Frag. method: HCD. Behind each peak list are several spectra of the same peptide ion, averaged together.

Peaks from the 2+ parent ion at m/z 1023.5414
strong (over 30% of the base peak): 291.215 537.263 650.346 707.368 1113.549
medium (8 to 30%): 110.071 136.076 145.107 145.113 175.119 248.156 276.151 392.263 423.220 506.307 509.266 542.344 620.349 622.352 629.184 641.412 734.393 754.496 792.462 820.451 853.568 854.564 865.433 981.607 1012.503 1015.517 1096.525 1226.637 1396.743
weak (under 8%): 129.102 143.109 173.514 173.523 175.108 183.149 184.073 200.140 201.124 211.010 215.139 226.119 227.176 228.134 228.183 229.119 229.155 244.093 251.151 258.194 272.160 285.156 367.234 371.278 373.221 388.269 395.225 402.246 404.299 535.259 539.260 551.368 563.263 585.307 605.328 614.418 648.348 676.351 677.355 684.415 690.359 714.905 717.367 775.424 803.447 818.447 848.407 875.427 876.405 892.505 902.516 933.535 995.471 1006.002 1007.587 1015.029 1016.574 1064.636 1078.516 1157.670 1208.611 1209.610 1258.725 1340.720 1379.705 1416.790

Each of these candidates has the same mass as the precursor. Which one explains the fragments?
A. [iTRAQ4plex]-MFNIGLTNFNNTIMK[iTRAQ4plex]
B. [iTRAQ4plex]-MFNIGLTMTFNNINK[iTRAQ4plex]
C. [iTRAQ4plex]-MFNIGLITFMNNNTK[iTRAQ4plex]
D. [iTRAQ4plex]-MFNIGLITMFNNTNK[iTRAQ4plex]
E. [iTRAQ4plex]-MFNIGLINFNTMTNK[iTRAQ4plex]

The answer is [iTRAQ4plex]-MFNIGLITFMNNNTK[iTRAQ4plex], option C.

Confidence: almost certain
Ions assigned: 145.107 = cleaved tag, 200.140 = int(NI-28), 215.139 = int(IT), 227.176 = int(LI), 228.134 = int(NI), 248.156 = a1, 276.151 = b1, 285.156 = int(NIG), 291.215 = y1, 392.263 = y2, 395.225 = a2, 423.220 = b2, 506.307 = y3, 509.266 = a3, 537.263 = b3, 620.349 = y4, 622.352 = a4, 650.346 = b4, 707.368 = b5, 717.367 = y5-17, 734.393 = y5, 792.462 = a6, 820.451 = b6, 848.407 = y6-17, 865.433 = y6, 933.535 = b7, 995.471 = y7-17, 1012.503 = y7, 1015.029 = prec-17^2, 1015.517 = prec-17^2 isotope, 1016.574 = b8-18, 1096.525 = y8-17, 1113.549 = y8, 1209.610 = y9-17, 1226.637 = y9, 1379.705 = y11-17, 1396.743 = y11